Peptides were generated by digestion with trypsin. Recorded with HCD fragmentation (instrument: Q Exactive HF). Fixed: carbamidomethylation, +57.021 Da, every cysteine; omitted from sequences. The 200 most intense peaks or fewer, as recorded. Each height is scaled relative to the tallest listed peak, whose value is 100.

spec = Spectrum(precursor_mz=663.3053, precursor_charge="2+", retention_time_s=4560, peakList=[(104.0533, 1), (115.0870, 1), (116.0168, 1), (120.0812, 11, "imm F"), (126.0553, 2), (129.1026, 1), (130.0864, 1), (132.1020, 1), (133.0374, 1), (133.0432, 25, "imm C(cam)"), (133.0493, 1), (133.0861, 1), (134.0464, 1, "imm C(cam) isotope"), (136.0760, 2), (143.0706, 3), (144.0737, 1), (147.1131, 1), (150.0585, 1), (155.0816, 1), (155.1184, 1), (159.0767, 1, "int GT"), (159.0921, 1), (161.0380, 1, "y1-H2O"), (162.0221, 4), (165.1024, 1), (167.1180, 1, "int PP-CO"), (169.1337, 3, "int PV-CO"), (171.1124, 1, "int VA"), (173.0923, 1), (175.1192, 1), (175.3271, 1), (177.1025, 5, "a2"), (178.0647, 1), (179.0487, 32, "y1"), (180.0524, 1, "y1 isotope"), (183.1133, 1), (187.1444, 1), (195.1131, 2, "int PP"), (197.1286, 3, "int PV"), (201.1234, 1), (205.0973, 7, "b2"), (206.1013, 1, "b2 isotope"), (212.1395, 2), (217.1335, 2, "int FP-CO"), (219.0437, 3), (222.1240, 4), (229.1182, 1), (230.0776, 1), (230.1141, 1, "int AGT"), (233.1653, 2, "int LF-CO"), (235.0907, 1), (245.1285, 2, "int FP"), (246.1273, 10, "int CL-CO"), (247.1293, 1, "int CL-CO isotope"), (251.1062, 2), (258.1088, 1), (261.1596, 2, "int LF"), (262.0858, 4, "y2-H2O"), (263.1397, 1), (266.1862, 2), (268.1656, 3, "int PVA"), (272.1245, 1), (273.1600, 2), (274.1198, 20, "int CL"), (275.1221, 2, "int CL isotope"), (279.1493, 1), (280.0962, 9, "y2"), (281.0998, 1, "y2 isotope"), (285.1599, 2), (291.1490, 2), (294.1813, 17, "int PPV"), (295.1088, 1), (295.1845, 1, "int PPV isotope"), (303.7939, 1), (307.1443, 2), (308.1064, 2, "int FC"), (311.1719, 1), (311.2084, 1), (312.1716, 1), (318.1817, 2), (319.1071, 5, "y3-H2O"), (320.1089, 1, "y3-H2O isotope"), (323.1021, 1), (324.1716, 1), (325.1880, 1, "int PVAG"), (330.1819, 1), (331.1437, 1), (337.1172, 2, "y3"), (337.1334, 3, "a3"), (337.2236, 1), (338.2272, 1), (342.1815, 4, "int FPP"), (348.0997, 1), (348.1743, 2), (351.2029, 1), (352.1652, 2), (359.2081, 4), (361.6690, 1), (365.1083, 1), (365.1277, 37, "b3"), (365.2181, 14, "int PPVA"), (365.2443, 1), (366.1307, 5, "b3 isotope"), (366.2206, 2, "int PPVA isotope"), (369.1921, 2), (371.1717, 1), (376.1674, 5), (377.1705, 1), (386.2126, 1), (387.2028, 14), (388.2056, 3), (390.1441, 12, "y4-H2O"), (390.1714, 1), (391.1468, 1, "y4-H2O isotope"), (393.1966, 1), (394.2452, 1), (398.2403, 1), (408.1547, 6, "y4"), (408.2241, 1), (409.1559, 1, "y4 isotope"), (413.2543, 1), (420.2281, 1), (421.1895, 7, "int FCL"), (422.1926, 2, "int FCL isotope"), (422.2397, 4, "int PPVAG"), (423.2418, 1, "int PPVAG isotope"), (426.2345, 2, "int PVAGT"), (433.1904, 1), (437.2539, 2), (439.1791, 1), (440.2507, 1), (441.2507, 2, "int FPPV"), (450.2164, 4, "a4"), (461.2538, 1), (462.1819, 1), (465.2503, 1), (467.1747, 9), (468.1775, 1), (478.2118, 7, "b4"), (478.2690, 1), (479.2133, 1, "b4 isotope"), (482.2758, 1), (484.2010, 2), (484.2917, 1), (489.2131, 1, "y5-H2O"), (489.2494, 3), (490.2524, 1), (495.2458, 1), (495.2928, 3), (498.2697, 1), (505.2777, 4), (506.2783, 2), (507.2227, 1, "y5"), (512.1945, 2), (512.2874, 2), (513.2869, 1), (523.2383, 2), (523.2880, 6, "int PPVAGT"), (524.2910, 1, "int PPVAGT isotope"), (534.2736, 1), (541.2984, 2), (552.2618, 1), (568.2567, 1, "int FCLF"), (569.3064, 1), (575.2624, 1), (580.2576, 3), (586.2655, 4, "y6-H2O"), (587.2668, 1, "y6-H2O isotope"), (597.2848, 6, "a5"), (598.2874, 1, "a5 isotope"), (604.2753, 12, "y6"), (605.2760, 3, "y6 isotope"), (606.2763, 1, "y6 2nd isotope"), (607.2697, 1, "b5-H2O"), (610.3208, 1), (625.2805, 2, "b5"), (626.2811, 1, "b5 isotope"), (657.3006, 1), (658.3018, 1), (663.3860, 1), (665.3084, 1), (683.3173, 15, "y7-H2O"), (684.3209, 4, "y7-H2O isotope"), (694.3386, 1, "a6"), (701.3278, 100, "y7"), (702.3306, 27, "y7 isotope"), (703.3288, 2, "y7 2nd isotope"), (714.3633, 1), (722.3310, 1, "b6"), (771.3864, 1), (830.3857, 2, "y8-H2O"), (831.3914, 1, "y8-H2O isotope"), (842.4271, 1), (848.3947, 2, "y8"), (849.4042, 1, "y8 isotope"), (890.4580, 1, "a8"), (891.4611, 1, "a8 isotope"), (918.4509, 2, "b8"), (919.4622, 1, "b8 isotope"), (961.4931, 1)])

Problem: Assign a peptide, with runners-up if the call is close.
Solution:
1. GFCLFPPVAGTC: 0.99